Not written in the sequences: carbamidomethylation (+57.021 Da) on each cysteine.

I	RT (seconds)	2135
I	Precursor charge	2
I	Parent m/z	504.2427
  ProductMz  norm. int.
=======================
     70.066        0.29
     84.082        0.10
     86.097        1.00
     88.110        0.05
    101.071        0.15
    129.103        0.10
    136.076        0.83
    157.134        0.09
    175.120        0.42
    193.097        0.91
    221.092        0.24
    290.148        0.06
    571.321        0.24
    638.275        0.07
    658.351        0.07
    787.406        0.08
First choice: GYESPAIDR (high)
Modifications: none | Elemental formula: C43H66N12O16 | Monoisotopic mass: 1006.4720 Da | Mass error: -1.1 ppm | Backbone bonds with an ion: 5 of 8 | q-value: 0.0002 | Observed mass: 1006.471 Da
Explained peaks:
ion	m/z
imm(P)	70.066
imm(L/I)	86.097
imm(Y)	136.076
y1	175.120
a2	193.097
b2	221.092
y2	290.148
y5	571.321
y6	658.351
y7	787.406

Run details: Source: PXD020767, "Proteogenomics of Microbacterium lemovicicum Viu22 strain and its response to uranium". Taxonomy: Microbacterium sp. LEw-1055. Recorded for this sample: strain: Viu22. Digestion was done with trypsin. Analysis was carried out on Q Exactive HF.